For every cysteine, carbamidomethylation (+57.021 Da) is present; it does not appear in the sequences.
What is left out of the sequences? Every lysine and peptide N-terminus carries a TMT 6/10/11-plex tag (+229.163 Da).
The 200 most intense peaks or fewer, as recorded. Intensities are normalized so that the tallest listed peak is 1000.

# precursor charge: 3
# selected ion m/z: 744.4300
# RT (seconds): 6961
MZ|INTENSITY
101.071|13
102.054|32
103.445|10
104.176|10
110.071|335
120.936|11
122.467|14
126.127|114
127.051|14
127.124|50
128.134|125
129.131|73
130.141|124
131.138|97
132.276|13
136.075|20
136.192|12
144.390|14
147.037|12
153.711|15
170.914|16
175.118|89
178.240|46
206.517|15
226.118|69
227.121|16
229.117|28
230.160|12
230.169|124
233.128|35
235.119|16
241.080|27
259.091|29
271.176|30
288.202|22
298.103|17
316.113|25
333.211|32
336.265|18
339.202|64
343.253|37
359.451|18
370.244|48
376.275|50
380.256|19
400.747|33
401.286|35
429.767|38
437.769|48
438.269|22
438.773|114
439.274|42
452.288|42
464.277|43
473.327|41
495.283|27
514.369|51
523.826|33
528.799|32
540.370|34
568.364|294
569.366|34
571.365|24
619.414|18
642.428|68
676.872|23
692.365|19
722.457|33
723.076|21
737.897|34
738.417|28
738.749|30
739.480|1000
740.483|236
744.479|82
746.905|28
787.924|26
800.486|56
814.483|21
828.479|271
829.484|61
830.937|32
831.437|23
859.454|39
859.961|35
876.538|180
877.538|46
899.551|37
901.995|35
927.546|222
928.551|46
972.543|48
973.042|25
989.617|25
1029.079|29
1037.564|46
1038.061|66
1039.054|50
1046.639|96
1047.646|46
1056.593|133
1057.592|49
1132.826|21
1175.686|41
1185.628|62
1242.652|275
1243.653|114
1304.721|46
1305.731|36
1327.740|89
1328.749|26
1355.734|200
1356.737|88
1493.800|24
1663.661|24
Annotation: none
Sequence: unassigned
Neutral mass: 2230.268 Da

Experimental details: Source organism: Felis catus. The peptides come from proteins digested with trypsin. Spectrometer: Orbitrap Fusion Lumos.